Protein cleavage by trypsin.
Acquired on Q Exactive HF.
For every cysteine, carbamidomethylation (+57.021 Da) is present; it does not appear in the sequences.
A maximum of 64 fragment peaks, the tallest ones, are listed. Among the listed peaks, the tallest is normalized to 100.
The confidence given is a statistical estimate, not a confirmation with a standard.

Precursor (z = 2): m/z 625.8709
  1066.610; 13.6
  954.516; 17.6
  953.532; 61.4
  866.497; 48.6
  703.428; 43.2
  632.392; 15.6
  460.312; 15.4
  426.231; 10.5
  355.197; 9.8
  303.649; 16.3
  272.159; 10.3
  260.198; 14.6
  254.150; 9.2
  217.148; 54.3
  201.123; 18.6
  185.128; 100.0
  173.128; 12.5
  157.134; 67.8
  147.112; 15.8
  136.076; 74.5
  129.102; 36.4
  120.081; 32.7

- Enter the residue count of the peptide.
  It has 12 residues.

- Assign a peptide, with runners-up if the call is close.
  LALSYATATVLK
P(correct): 99%
Could also be: n/a

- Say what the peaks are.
  y1-H2O at 129.102, imm(Y) at 136.076, y1 at 147.112, a2 at 157.134, LS-CO internal at 173.128, b2 at 185.128, LS internal at 201.123, ALS-H2O internal at 254.150, y2 at 260.198, ALS internal at 272.159, y4 at 460.312, y6 at 632.392, y7 at 703.428, y8 at 866.497, y9 at 953.532, y10 at 1066.610

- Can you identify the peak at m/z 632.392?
  Ion: y6. m/z: 632.392. Corresponds to the last 6 residues (TATVLK), charge 1+.

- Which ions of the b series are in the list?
  b2.